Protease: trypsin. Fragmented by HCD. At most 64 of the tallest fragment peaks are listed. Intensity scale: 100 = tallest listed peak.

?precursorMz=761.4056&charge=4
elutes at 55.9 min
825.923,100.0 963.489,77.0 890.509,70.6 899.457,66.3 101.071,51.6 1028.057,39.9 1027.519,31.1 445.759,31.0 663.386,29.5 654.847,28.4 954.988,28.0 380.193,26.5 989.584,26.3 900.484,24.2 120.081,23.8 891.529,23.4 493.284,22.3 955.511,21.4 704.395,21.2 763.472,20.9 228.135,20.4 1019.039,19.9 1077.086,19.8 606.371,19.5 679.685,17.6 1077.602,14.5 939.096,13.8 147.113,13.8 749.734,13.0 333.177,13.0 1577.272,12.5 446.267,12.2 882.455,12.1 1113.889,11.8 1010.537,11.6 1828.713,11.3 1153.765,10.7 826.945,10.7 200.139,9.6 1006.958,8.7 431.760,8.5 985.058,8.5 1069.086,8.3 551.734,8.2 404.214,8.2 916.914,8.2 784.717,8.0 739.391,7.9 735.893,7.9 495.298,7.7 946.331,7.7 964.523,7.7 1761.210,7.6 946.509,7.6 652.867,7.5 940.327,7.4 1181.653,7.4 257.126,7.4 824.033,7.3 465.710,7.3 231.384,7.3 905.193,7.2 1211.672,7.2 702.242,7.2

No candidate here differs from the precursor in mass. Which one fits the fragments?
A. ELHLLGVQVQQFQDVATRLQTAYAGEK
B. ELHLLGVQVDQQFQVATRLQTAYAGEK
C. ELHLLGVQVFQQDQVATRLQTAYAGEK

ELHLLGVQVQQFQDVATRLQTAYAGEK, listed as A. Match counts for b and y ions: 17 for A, 14 for B and 15 for C.

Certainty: almost certain, 98%
Fragment assignments: 147.11 -> y1, 333.18 -> y3, 404.21 -> y4, 654.85 -> y12²⁺, 704.40 -> y13²⁺, 825.92 -> y15²⁺, 899.46 -> y16²⁺, 963.49 -> y17²⁺, 1027.52 -> y18²⁺, 380.19 -> b3, 493.28 -> b4, 606.37 -> b5, 663.39 -> b6, 890.51 -> b8, 445.76 -> b8²⁺, 989.58 -> b9, 495.30 -> b9²⁺, 954.99 -> y17-NH3²⁺, 200.14 -> int VQ-CO, 228.14 -> int VQ, 257.13 -> int QQ, 101.07 -> immonium Q, 120.08 -> immonium F